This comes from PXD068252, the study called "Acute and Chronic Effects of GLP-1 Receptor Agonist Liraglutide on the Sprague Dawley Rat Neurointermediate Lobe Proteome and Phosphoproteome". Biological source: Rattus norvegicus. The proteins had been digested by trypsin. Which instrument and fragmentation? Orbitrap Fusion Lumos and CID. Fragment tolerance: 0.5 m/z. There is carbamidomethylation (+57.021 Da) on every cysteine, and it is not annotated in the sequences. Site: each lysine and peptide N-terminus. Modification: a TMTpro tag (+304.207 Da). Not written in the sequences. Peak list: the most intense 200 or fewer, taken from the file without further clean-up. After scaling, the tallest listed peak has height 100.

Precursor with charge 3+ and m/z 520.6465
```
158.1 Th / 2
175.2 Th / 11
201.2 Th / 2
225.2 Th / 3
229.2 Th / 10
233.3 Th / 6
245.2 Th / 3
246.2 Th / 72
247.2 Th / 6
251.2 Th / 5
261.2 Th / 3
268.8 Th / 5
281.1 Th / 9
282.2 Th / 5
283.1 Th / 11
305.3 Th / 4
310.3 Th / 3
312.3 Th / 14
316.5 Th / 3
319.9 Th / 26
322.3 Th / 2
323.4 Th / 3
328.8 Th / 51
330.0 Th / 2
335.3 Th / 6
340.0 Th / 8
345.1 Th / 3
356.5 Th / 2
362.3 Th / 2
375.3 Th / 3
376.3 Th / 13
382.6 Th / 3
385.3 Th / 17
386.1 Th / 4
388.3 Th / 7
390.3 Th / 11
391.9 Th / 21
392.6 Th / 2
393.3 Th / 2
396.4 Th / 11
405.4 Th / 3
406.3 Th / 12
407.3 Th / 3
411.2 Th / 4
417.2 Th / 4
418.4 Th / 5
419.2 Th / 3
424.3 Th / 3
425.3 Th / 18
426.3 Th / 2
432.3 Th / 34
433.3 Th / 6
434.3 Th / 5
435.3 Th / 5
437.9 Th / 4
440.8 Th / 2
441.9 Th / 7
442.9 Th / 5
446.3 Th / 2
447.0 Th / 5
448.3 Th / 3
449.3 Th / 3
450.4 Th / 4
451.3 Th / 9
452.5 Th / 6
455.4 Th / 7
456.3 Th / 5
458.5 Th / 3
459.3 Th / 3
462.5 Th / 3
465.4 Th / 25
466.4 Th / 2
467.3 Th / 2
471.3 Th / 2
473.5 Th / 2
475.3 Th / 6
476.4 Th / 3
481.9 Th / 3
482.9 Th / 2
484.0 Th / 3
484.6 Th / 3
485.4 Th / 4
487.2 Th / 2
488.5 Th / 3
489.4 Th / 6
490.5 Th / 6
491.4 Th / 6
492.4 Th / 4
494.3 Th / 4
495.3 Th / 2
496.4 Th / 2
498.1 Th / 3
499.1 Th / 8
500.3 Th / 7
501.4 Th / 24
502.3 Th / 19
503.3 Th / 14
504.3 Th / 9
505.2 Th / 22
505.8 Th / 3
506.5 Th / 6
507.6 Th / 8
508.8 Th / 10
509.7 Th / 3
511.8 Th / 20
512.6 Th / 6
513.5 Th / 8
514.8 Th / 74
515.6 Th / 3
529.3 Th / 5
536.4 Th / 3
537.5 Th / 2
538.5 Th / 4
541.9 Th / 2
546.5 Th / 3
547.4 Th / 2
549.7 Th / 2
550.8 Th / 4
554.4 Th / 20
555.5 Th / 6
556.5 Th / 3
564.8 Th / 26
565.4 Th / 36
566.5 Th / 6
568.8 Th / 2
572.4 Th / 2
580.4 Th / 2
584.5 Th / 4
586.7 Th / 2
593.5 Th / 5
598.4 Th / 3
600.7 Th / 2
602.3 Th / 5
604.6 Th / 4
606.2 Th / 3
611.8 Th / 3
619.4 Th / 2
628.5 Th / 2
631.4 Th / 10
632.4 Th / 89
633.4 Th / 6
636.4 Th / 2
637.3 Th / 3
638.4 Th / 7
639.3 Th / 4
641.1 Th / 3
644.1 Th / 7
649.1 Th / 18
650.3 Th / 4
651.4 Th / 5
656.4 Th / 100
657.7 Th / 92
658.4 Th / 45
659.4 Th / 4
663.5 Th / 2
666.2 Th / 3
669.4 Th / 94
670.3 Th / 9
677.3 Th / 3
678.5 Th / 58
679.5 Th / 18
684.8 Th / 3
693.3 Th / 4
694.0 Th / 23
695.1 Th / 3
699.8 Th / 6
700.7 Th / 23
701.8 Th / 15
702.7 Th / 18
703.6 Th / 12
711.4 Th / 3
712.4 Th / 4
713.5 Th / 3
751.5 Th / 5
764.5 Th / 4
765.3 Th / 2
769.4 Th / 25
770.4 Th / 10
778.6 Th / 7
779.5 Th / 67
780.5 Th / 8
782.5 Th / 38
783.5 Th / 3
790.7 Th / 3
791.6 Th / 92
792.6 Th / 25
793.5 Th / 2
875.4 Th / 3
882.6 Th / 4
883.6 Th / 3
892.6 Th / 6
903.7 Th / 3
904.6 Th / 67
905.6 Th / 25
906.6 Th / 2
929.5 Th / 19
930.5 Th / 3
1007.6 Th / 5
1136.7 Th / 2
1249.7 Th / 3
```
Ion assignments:
* 175.2 = y1+
* 246.2 = y2+
* 375.3 = y3+
* 432.3 = y4+
* 656.4 = y6+
* 328.8 = y6++
* 769.4 = y7+
* 385.3 = y7++
* 882.6 = y8+
* 418.4 = b1+
* 565.4 = b2+
* 678.5 = b3+
* 791.6 = b4+
* 904.6 = b5+
* 564.8 = b7++
* 657.7 = b9++
* 229.2 = y2-NH3+
* 319.9 = y6-H2O++
* 649.1 = b9-H2O++
* 390.3 = a1+
* 514.8 = precursor-H2O+++
* 433.3 = y4+ 13C
* 566.5 = b2+ 13C
* 679.5 = b3+ 13C
* 770.4 = y7+ 13C
* 792.6 = b4+ 13C
* 883.6 = y8+ 13C
* 905.6 = b5+ 13C
ID: LFLLIHSGEAR [0.99]
Formula: C66[13C]7H119N17[15N]2O18
Calculated monoisotopic mass: 1558.9156 Da
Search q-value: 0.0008
Source protein: Contactin associated protein family member 4 (Cntnap4, A0ABK0L7V6)
Residues: 277-287
Species: Rattus norvegicus
Measured neutral mass: 1558.918 Da
Order taken from the database: H6-S7